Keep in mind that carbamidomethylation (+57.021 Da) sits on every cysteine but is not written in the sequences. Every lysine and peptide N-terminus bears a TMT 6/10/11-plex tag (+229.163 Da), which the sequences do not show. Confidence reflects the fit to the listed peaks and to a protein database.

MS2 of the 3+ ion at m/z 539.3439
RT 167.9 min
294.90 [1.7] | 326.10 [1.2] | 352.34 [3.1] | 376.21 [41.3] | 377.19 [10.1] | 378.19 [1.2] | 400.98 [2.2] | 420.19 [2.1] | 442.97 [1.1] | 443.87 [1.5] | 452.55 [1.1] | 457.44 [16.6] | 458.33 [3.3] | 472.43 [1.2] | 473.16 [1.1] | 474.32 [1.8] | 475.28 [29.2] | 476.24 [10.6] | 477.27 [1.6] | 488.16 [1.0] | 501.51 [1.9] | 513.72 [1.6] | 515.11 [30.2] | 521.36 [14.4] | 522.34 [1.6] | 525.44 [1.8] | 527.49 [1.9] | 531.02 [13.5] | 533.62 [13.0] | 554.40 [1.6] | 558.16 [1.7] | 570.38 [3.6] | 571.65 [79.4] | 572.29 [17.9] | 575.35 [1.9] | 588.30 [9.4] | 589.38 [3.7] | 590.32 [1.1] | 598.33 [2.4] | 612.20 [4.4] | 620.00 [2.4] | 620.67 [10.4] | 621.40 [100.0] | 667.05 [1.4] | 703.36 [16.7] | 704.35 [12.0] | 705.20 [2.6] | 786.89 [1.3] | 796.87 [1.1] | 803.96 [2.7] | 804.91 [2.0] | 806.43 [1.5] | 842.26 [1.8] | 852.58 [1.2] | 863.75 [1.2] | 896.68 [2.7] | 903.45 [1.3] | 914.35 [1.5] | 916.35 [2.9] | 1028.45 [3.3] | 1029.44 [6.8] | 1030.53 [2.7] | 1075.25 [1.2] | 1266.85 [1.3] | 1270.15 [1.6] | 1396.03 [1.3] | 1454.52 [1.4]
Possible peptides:
* MLNVARLNVK (70%)
* SRVRHYLVK (5%)
More than one sequence is compatible with the scan.
Identified fragments for the leading candidate:
m/z 376.21: y1
m/z 377.19: y1 M+1
m/z 475.28: y2
m/z 476.24: y2 M+1
m/z 515.11: y7^2+
m/z 533.62: precursor-H2O^3+
m/z 570.38: b3-H2O
m/z 571.65: b8^2+ or y8^2+
m/z 588.30: b3
m/z 620.67: b9^2+

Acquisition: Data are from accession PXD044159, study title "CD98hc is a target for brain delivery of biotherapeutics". In terms of species, the sample is from Homo sapiens. Proteolysis was carried out with trypsin. Instrument used: Orbitrap Fusion. Fragmentation used: CID. Fragment tolerance: 0.5 m/z.